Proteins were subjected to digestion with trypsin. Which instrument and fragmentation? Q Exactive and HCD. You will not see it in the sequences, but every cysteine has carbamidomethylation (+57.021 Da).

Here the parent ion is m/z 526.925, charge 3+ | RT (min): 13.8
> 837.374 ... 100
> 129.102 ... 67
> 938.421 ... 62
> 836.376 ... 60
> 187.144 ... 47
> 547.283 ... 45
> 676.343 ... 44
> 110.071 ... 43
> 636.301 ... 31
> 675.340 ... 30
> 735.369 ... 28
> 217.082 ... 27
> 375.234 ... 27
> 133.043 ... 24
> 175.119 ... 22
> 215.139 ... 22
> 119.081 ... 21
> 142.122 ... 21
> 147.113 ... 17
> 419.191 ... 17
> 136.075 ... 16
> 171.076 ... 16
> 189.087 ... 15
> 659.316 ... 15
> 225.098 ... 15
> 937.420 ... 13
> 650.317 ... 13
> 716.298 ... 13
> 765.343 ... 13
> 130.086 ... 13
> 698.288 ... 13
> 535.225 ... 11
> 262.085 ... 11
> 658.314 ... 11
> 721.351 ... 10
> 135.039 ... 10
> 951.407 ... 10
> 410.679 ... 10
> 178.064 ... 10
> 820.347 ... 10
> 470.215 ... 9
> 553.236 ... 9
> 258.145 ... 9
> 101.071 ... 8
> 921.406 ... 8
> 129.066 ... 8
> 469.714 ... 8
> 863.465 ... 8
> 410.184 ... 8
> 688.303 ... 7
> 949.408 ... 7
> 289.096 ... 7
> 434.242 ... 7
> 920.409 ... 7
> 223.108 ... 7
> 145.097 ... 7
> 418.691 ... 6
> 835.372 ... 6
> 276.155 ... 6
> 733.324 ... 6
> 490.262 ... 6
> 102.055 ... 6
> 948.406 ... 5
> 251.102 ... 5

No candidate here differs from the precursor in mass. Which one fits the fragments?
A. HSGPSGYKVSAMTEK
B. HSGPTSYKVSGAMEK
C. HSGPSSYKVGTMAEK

The answer is HSGPSSYKVGTMAEK, option C.

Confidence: 99%
Labelled peaks: [(129.102, "y1-H2O"), (110.071, "imm(H)"), (636.301, "y6"), (735.369, "y7"), (147.113, "y1"), (136.075, "imm(Y)"), (225.098, "b2"), (716.298, "b7"), (130.086, "y1-NH3"), (698.288, "b7-H2O"), (535.225, "b6-H2O"), (721.351, "y14(2+)"), (553.236, "b6"), (258.145, "y2-H2O"), (863.465, "y8"), (688.303, "a7"), (276.155, "y2"), (102.055, "imm(E)")]